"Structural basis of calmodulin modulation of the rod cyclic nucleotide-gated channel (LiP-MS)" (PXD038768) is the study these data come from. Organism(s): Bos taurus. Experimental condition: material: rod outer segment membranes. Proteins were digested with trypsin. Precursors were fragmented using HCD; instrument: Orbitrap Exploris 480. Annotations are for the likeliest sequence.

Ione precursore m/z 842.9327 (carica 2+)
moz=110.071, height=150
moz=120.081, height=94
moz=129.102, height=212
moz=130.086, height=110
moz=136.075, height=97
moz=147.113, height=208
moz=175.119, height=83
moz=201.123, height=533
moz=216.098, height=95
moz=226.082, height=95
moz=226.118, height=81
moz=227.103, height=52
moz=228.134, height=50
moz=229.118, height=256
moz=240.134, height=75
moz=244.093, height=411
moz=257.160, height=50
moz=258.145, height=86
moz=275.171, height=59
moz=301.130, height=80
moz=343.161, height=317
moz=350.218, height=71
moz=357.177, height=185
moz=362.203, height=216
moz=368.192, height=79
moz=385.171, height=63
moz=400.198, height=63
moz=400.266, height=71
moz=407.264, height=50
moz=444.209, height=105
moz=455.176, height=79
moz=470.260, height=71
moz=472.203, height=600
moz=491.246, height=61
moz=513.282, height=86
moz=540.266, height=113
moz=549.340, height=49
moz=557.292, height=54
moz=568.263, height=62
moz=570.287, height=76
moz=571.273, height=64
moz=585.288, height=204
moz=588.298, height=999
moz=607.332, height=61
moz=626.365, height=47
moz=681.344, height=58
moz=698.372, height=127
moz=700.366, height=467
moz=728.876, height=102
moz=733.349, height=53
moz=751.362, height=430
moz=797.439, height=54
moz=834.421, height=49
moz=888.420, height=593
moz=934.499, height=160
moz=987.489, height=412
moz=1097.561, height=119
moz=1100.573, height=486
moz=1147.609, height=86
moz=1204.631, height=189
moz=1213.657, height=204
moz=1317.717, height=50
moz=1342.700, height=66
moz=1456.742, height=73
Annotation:
110.071	H immonium
129.102	y1-H2O
130.086	y1-NH3
136.075	Y immonium
147.113	y1
201.123	a2
216.098	internal SQ
226.082	internal NE-H2O
227.103	internal PE
228.134	internal LN
229.118	b2
244.093	internal NE
257.160	y2-H2O
258.145	y2-NH3
275.171	y2
301.130	internal HY
343.161	b3
350.218	internal LVH
357.177	internal LNE
362.203	y3
400.198	internal VHY
444.209	a4
455.176	b4-NH3
470.260	internal LNEI
472.203	b4
491.246	y4
513.282	internal LVHY
557.292	a5
568.263	b5-NH3
570.287	y5-H2O
571.273	y5-NH3
585.288	b5
588.298	y5
607.332	y10 2+
681.344	b6-NH3
698.372	b6
728.876	y12 2+
733.349	y6-H2O
751.362	y6
797.439	b7
834.421	p-NH3 2+
888.420	y7
934.499	b8
987.489	y8
1097.561	b9
1100.573	y9
1213.657	y10
1342.700	y11
1456.742	y12
Shortlist: {"DLNEILVHYPESQK": "99%"}
Formula: C75H117N19O25 | Share of listed intensity explained: 85% | Backbone bonds with an ion: 12 of 13 | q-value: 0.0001 | Precursor neutral mass: 1683.851 Da